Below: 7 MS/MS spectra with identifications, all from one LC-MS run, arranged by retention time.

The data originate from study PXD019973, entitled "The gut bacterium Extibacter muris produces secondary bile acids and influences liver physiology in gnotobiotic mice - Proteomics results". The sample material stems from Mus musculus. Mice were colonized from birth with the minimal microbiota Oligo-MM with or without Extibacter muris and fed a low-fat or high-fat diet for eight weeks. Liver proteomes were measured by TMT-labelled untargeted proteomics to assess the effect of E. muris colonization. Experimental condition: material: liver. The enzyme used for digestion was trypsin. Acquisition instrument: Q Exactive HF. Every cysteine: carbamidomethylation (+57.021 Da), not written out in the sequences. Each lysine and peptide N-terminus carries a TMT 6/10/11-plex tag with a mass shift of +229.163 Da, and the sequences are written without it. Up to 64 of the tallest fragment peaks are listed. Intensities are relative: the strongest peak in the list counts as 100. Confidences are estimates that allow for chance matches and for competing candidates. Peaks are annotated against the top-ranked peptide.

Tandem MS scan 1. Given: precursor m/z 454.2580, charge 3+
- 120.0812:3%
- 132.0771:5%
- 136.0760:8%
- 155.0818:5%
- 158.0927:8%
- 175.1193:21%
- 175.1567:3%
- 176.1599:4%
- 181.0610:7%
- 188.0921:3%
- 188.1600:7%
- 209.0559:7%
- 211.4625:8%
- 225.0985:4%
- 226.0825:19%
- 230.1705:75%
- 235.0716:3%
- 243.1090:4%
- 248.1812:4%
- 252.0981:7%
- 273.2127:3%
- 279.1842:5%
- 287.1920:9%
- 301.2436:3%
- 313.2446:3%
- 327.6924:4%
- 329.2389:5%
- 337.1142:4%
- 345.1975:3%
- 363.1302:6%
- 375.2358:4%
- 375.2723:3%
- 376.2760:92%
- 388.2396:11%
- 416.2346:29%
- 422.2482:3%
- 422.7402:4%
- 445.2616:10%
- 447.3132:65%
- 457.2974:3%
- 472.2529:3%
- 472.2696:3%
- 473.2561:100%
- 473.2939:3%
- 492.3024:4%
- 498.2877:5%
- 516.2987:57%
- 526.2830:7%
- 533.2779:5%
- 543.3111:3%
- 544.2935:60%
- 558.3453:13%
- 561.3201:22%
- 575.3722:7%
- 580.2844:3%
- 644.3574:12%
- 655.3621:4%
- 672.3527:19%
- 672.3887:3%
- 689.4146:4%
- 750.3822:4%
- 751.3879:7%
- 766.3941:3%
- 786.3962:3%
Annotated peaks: 376.2760 is y1 | 447.3132 is y2 | 575.3722 is y3 | 689.4146 is y4 | 287.1920 is b1 | 416.2346 is b2 | 473.2561 is b3 | 544.2935 is b4 | 672.3527 is b5 | 786.3962 is b6 | 558.3453 is y3-NH3 | 672.3887 is y4-NH3 | 526.2830 is b4-H2O | 388.2396 is a2 | 445.2616 is a3 | 516.2987 is a4 | 644.3574 is a5 | 243.1090 is internal-QN | 230.1705 is whole tag
Putative peptide: GEGAQNQAK 99%

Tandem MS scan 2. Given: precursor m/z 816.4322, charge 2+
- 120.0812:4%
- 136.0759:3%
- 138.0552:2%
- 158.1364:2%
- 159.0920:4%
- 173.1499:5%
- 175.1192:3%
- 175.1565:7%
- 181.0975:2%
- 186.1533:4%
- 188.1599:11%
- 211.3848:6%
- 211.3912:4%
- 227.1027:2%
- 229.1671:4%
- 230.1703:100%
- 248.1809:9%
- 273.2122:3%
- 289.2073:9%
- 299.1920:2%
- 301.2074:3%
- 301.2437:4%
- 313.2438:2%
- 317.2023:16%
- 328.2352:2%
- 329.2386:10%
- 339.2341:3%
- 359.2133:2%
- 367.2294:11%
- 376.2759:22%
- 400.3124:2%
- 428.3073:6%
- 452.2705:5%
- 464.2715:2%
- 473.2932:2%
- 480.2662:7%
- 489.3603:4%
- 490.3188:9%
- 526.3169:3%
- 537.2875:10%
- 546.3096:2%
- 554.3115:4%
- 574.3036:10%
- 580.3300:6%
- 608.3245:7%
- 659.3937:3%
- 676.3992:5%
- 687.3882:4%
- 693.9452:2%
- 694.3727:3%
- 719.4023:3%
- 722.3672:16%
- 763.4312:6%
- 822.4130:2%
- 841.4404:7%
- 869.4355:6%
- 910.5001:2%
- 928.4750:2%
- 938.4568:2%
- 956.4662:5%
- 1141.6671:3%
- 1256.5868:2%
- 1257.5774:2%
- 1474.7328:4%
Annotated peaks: 376.2759 is y1 | 490.3188 is y2 | 676.3992 is y3 | 763.4312 is y4 | 910.5001 is y5 | 317.2023 is b1 | 480.2662 is b2 | 537.2875 is b3 | 608.3245 is b4 | 722.3672 is b5 | 869.4355 is b6 | 956.4662 is b7 | 1256.5868 is b9 | 473.2932 is y2-NH3 | 938.4568 is b7-H2O | 289.2073 is a1 | 452.2705 is a2 | 580.3300 is a4 | 694.3727 is a5 | 841.4404 is a6 | 928.4750 is a7 | 120.0812 is immonium F | 136.0759 is immonium Y | 159.0920 is immonium W | 230.1703 is whole tag
Putative peptide: SYGANFSWNK 99%

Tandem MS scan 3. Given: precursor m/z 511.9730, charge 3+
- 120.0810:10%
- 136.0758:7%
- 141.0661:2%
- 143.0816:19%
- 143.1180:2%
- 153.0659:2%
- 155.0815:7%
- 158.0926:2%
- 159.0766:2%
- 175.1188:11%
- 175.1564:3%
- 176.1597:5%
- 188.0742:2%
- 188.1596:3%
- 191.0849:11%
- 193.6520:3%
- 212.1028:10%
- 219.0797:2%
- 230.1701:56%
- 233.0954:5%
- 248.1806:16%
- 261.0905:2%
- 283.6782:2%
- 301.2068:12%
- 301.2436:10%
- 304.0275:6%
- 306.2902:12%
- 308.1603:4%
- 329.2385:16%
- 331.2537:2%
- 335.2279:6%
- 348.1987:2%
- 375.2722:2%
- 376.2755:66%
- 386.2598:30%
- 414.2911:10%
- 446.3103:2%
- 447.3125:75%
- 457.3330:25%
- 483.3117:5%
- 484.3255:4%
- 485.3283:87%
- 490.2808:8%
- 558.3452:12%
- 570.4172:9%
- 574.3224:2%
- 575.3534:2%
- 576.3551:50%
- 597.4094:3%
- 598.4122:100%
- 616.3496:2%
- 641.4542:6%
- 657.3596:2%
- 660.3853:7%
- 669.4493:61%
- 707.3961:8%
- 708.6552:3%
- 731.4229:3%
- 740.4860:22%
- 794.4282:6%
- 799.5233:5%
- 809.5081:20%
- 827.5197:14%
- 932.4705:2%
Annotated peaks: 376.2755 is y1 | 447.3125 is y2 | 576.3551 is y3 | 707.3961 is y4 | 794.4282 is y5 | 329.2385 is b1 | 386.2598 is b2 | 485.3283 is b3 | 598.4122 is b4 | 669.4493 is b5 | 740.4860 is b6 | 827.5197 is b7 | 558.3452 is y3-H2O | 809.5081 is b7-H2O | 301.2436 is a1 | 457.3330 is a3 | 570.4172 is a4 | 641.4542 is a5 | 799.5233 is a7 | 141.0661 is internal-AS-H2O | 143.0816 is internal-AA | 159.0766 is internal-AS | 191.0849 is internal-SM-CO | 219.0797 is internal-SM | 233.0954 is internal-ME-CO | 261.0905 is internal-ME | 230.1701 is whole tag
Putative peptide: VGVLAASMEAK 99%

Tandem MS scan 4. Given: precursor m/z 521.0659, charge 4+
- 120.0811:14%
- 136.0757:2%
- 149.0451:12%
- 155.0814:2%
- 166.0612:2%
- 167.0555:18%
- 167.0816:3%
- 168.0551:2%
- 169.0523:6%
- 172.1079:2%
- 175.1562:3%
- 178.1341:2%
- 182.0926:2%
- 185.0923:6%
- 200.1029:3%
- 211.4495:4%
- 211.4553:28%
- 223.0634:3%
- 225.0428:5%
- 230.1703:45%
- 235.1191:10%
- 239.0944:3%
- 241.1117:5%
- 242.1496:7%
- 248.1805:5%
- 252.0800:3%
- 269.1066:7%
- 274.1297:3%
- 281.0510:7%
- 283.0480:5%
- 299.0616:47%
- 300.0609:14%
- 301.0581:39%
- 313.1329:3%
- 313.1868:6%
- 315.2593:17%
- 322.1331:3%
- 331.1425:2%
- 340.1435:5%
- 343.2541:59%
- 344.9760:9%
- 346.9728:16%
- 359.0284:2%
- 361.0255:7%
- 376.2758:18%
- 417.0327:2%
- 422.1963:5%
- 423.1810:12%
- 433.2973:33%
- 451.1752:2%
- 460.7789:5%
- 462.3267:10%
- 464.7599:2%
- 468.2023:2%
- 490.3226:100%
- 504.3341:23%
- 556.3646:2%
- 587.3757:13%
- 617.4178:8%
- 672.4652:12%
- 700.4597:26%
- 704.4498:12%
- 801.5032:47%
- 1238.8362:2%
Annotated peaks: 376.2758 is y1 | 433.2973 is y2 | 504.3341 is y3 | 617.4178 is y4 | 704.4498 is y5 | 801.5032 is y6 | 343.2541 is b1 | 490.3226 is b2 | 587.3757 is b3 | 700.4597 is b4 | 460.7789 is y7-H2O++ | 315.2593 is a1 | 462.3267 is a2 | 672.4652 is a4 | 167.0816 is internal-PS-H2O | 172.1079 is internal-QA-CO | 185.0923 is internal-PS | 200.1029 is internal-QA | 235.1191 is internal-HP | 241.1117 is internal-MH-CO | 242.1496 is internal-IQ | 269.1066 is internal-MH | 313.1868 is internal-IQA | 331.1425 is internal-QAM | 340.1435 is internal-AMH | 468.2023 is internal-QAMH | 120.0811 is immonium F | 230.1703 is whole tag
Putative peptide: LFPLIQAMHPSLAGK 99%

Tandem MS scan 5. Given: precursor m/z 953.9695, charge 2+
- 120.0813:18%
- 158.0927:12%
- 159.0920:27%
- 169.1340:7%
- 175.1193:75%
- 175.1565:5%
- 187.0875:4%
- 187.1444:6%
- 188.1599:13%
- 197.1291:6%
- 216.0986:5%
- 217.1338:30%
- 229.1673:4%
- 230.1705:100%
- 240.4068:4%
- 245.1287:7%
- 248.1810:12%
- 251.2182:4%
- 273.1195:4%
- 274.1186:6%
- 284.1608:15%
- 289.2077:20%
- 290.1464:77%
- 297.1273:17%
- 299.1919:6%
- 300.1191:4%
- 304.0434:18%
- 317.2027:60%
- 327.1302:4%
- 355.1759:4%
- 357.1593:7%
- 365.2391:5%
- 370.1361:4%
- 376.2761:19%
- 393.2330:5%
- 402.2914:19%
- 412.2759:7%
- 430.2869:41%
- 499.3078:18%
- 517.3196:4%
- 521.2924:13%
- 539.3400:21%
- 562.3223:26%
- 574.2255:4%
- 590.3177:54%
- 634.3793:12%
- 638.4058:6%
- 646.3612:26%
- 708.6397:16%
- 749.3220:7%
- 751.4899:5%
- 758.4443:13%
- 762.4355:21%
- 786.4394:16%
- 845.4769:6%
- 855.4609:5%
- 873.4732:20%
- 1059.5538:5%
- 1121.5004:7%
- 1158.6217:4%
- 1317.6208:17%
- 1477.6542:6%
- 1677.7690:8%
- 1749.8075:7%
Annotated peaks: 175.1193 is y1 | 290.1464 is y2 | 749.3220 is y6 | 1121.5004 is y9 | 1317.6208 is y11 | 1477.6542 is y12 | 317.2027 is b1 | 430.2869 is b2 | 590.3177 is b3 | 786.4394 is b5 | 873.4732 is b6 | 1059.5538 is b7 | 1158.6217 is b8 | 158.0927 is y1-NH3 | 273.1195 is y2-NH3 | 574.2255 is y4-NH3 | 412.2759 is b2-H2O | 855.4609 is b6-H2O | 289.2077 is a1 | 402.2914 is a2 | 562.3223 is a3 | 758.4443 is a5 | 845.4769 is a6 | 169.1340 is internal-PV-CO | 197.1291 is internal-PV | 274.1186 is internal-SW | 284.1608 is internal-PVS | 357.1593 is internal-CPV | 159.0920 is immonium W | 230.1705 is whole tag
Putative peptide: SLCPVSWVSAWDDR 99%

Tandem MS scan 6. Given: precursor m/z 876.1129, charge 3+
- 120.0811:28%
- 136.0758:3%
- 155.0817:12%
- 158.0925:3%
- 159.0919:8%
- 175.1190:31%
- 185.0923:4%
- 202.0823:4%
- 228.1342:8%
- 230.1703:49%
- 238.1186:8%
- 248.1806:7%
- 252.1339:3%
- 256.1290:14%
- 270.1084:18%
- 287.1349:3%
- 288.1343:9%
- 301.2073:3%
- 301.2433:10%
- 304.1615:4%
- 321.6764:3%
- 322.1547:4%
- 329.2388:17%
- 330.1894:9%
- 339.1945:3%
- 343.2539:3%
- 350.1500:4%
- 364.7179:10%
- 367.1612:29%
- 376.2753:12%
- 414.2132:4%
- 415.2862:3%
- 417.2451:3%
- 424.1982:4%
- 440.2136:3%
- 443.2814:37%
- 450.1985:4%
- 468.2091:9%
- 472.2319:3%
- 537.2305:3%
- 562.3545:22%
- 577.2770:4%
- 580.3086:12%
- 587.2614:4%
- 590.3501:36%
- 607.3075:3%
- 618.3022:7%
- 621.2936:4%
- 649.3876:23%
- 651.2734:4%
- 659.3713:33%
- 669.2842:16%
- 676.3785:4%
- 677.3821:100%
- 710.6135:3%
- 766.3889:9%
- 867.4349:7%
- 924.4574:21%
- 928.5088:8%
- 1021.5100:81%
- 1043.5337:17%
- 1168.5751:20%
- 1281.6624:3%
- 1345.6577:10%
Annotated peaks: 175.1190 is y1 | 304.1615 is y2 | 417.2451 is y3 | 580.3086 is y4 | 766.3889 is y5 | 867.4349 is y6 | 924.4574 is y7 | 1021.5100 is y8 | 1168.5751 is y9 | 1281.6624 is y10 | 329.2388 is b1 | 443.2814 is b2 | 590.3501 is b3 | 677.3821 is b4 | 928.5088 is b7 | 1043.5337 is b8 | 1345.6577 is b11 | 158.0925 is y1-NH3 | 287.1349 is y2-NH3 | 659.3713 is b4-H2O | 301.2433 is a1 | 415.2862 is a2 | 562.3545 is a3 | 649.3876 is a4 | 155.0817 is internal-PG | 185.0923 is internal-SP | 202.0823 is internal-SN | 228.1342 is internal-NL | 238.1186 is internal-PGT-H2O | 252.1339 is internal-PPG | 256.1290 is internal-PGT | 270.1084 is internal-PGD | 288.1343 is internal-TW | 322.1547 is internal-WY-CO | 350.1500 is internal-WY | 367.1612 is internal-PPGD | 468.2091 is internal-PPGDT | 120.0811 is immonium F | 136.0758 is immonium Y | 159.0919 is immonium W | 230.1703 is whole tag
Putative peptide: VNFSPPGDTSNLFPGTWYLER 99%

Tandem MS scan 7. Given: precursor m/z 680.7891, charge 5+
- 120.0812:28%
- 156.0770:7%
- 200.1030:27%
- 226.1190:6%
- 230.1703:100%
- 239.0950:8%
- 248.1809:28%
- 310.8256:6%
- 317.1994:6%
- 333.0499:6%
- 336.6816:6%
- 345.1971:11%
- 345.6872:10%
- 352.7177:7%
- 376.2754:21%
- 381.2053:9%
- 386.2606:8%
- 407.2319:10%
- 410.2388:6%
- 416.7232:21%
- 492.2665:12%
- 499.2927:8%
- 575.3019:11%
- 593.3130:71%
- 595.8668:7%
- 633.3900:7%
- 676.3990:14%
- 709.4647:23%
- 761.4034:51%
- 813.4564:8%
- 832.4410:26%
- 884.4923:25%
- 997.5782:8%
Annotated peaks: 156.0770 is y1 | 676.3990 is y3 | 813.4564 is y4 | 407.2319 is y4++ | 884.4923 is y5 | 997.5782 is y6 | 499.2927 is y6++ | 345.1971 is b1 | 492.2665 is b2 | 593.3130 is b3 | 761.4034 is b5 | 832.4410 is b6 | 575.3019 is b3-H2O | 317.1994 is a1 | 200.1030 is internal-AQ | 633.3900 is internal-FQK | 120.0812 is immonium F | 230.1703 is whole tag
Putative peptide: DFTPAAQAAFQKVVAGVATALAHKYH 90%